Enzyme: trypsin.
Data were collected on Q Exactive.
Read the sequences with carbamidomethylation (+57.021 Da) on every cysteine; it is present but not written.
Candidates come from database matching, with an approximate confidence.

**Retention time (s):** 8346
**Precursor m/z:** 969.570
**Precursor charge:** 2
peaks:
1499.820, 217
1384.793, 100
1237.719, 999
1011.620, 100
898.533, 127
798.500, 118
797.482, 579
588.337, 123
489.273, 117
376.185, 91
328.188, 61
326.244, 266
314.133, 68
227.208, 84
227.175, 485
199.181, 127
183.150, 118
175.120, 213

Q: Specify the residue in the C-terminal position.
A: Arginine, R.

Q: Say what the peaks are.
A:
ion	m/z
y1 +R	175.12
y7	797.48
y8 +T	898.53
y9 +L	1011.62
y11 +PE	1237.72
y12 +F	1384.79
y13 +D	1499.82
b2 +LL	227.18
b3 +V	326.24
a2	199.18
int VLD	328.19
int LDF	376.19

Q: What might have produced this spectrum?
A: LLVLDFPELTPPTLITR, 0.99